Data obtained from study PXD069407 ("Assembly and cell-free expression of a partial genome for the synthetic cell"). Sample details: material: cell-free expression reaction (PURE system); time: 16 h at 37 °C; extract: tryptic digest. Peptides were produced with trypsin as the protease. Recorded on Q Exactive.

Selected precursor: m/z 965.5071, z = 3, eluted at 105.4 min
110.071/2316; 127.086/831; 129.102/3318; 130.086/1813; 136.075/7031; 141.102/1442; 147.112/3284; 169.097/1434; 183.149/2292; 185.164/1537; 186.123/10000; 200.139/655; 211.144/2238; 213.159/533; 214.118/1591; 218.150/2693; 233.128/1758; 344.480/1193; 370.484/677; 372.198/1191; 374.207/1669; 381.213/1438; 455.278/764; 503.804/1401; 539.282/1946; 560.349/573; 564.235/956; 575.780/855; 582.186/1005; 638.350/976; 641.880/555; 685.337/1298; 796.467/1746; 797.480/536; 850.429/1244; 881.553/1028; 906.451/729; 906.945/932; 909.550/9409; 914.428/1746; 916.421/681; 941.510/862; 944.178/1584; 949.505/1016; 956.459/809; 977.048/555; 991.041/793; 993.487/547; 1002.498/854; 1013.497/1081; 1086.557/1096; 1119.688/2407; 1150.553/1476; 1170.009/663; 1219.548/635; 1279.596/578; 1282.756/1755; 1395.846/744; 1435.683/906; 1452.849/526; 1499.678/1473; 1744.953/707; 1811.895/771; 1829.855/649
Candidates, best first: {"GGTRPITLIPIYIGYEHVM[+15.9949]EVGTYAK": "very high, 99%"}
Monoisotopic mass: 2893.5048 Da | Precursor error: -1.8 ppm | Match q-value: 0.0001 | Protein: Glycerol-3-phosphate acyltransferase (plsB, P58130) | Location: 412-437 | Observed mass: 2893.499 Da
Peak labels:
110.071/2316 (Imm-H); 127.086/831 (unassigned); 129.102/3318 (y1-H2O+); 130.086/1813 (y1-NH3+); 136.075/7031 (Imm-Y); 141.102/1442 (unassigned); 147.112/3284 (y1+); 169.097/1434 (unassigned); 183.149/2292 (internal PI-CO); 185.164/1537 (unassigned); 186.123/10000 (unassigned); 200.139/655 (y2-H2O+); 211.144/2238 (internal PI); 213.159/533 (unassigned); 214.118/1591 (unassigned); 218.150/2693 (y2+); 233.128/1758 (unassigned); 344.480/1193 (unassigned); 370.484/677 (unassigned); 372.198/1191 (b4+); 374.207/1669 (internal PIY); 381.213/1438 (y3+); 455.278/764 (b9++); 503.804/1401 (b10++); 539.282/1946 (y5+); 560.349/573 (b11++); 564.235/956 (unassigned); 575.780/855 (y10++); 582.186/1005 (unassigned); 638.350/976 (y6+); 641.880/555 (b12++); 685.337/1298 (unassigned); 796.467/1746 (b8+); 797.480/536 (unassigned); 850.429/1244 (y8-CH4SO+); 881.553/1028 (a9+); 906.451/729 (unassigned); 906.945/932 (unassigned); 909.550/9409 (b9+); 914.428/1746 (y8+); 916.421/681 (unassigned); 941.510/862 (b17++); 944.178/1584 (precursor-CH4SO+++); 949.505/1016 (unassigned); 956.459/809 (unassigned); 977.048/555 (unassigned); 991.041/793 (b18++); 993.487/547 (y17++); 1002.498/854 (unassigned); 1013.497/1081 (y9+); 1086.557/1096 (y10-CH4SO+); 1119.688/2407 (b11+); 1150.553/1476 (y10+); 1170.009/663 (unassigned); 1219.548/635 (unassigned); 1279.596/578 (y11+); 1282.756/1755 (b12+); 1395.846/744 (b13+); 1435.683/906 (y13-CH4SO+); 1452.849/526 (b14+); 1499.678/1473 (y13+); 1744.953/707 (b16+); 1811.895/771 (unassigned); 1829.855/649 (unassigned)